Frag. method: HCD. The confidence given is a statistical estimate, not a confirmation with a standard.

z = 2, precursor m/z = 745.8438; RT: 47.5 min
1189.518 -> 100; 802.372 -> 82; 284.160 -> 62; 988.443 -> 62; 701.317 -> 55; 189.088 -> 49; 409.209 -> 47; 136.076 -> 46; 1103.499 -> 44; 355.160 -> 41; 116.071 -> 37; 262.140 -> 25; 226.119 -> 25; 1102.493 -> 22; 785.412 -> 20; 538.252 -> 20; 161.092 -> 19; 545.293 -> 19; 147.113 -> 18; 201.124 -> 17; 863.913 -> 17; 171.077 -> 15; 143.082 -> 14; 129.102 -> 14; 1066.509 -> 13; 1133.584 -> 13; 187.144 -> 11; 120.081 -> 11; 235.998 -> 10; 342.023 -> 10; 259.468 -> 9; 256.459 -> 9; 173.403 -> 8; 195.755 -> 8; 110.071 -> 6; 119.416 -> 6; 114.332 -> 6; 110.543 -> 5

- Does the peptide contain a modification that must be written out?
  No modification to report.

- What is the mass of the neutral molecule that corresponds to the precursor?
  1489.673 Da, where the mass equals 2 times (m/z − 1.00728).

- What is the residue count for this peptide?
  The peptide has 12 residues.

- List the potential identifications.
    STLSNWTYEFDK, high

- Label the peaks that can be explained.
  y_1 at 147.113; y_2 at 262.140; y_3 at 409.209; y_4 at 538.252; y_5 at 701.317; y_7 at 988.443; y_8 at 1102.493; y_9 at 1189.518; b_2 at 189.088; y_1-H2O at 129.102; b_2-H2O at 171.077; b_3-H2O at 284.160; a_2 at 161.092; int. LS at 201.124; Imm-F at 120.081; Imm-Y at 136.076

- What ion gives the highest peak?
  m/z 1189.518 is labelled y_9, which refers to the last 9 residues (SNWTYEFDK), charge 1+.

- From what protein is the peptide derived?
  SWI/SNF-related matrix-associated actin-dependent regulator of chromatin subfamily A member 2 (SMARCA2, P51531), residues 783 to 794.

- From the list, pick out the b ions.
  b2.